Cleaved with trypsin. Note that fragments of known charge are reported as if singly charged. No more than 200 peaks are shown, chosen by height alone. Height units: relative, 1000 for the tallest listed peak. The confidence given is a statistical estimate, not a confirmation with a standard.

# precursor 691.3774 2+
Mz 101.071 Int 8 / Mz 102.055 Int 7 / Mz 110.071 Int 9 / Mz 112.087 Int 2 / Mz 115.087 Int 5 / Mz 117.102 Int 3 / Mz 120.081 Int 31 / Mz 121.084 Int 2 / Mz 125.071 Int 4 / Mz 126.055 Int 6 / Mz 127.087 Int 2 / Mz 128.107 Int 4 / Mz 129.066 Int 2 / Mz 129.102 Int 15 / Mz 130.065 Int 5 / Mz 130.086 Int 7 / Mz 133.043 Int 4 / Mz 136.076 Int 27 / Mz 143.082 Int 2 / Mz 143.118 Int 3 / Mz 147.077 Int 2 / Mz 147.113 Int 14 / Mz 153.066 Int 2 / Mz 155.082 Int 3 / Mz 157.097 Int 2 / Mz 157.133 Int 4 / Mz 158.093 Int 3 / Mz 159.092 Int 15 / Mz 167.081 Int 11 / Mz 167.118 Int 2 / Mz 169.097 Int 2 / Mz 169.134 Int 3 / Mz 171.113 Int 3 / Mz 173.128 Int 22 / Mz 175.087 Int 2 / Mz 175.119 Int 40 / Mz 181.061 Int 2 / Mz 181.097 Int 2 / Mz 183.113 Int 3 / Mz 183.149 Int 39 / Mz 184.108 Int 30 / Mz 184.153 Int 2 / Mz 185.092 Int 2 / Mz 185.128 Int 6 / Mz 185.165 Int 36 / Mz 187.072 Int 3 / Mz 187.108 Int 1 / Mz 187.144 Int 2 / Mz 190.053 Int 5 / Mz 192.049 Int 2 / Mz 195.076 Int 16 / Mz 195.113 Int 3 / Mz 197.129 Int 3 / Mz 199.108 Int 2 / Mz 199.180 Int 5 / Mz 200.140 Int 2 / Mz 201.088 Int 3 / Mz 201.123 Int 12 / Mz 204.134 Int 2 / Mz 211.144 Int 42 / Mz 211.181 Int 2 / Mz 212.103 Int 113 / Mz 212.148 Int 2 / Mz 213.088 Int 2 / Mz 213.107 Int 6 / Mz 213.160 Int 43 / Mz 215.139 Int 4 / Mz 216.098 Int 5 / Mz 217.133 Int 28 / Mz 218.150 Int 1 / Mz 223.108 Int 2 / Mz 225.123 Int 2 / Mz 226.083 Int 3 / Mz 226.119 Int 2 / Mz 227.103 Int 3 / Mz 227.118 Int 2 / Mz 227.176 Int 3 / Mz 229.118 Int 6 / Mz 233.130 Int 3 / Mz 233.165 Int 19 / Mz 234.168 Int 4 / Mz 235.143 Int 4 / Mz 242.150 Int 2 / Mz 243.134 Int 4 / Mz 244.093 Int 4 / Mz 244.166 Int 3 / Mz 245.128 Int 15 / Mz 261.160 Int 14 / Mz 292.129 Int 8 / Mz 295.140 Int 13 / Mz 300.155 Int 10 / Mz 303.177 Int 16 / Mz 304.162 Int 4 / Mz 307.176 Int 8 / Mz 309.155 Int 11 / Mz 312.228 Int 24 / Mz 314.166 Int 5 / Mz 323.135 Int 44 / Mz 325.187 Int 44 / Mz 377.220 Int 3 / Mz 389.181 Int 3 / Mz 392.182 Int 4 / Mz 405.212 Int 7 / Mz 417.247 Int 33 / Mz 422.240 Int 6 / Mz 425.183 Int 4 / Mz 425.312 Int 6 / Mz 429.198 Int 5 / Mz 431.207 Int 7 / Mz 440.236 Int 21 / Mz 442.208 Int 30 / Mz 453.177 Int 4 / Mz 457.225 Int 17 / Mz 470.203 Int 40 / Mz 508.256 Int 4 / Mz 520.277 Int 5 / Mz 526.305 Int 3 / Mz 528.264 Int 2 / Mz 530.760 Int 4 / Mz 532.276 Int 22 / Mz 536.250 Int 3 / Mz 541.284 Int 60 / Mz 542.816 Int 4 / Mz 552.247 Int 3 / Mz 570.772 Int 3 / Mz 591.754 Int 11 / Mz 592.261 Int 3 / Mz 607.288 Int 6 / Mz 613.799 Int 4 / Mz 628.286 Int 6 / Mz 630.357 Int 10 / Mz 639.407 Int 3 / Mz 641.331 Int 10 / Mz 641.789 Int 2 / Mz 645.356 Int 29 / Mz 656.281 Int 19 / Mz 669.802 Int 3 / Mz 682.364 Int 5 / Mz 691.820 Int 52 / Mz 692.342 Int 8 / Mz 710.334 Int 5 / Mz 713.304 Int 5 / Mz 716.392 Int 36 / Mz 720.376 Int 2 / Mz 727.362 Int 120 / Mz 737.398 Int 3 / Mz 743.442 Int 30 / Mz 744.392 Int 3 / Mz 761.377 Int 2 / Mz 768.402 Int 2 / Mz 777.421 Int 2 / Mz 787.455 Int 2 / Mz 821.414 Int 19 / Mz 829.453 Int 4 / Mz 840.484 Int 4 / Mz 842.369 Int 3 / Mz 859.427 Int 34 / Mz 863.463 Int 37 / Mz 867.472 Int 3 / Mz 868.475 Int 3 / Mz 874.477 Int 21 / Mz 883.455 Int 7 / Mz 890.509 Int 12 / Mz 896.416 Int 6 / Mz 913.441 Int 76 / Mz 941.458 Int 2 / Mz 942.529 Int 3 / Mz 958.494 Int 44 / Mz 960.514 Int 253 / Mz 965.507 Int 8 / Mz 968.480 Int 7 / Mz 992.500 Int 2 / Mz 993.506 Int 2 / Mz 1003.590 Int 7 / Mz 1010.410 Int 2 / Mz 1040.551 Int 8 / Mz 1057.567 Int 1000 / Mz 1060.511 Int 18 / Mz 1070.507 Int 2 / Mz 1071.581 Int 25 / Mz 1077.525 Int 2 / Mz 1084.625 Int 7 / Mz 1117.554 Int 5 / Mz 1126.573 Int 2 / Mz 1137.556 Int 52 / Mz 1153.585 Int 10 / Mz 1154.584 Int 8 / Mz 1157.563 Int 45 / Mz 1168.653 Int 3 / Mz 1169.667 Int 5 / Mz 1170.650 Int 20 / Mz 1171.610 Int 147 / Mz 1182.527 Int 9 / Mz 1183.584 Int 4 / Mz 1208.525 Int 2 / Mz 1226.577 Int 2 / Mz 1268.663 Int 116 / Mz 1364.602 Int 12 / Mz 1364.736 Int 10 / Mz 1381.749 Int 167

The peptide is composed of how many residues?
12 residues.

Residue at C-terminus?
Arginine [R].

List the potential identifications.
IPNPPFAIDLER
Reliability: secure

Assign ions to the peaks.
y9: 1057.567
y8: 960.514
prec: 1381.749
y10: 1171.610
y11: 1268.663
int PN: 212.103
b3: 325.187
b2: 211.144
y1: 175.119
a2: 183.149
y7: 863.463
y6: 716.392
y3: 417.247
imm(F): 120.081
int PN-CO: 184.108
y5: 645.356
int PF-CO: 217.133
y4: 532.276
int PF: 245.128
int ID-CO: 201.123
int PNP: 309.155
int AID: 300.155
int PPFAID: 641.331
b3-H2O: 307.176
b9: 965.507
imm(E): 102.055
b4-NH3: 405.212
int AI: 185.128
int PN 13C: 213.107
int ID: 229.118
b4: 422.240
y9-H2O++: 520.277
int AI-CO: 157.133
int LE: 243.134
y2: 304.162
int LE-CO: 215.139
y1-NH3: 158.093
int PP: 195.113
b7: 737.398
int PPFAI: 526.305
b7-NH3: 720.376
imm(R-NH3): 112.087
b2 13C: 212.148
a2 13C: 184.153
int LE-H2O: 225.123
imm(F) 13C: 121.084
int PP-CO: 167.118

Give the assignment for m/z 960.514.
m/z 960.514 represents y8, namely the last 8 residues (PFAIDLER), charge 1+.

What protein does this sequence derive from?
5'-3' exoribonuclease 3-like (LOC104231803, A0A1U7X9N4, Nicotiana sylvestris), residues 320 to 331 (not unique: other genes encoding it, 2).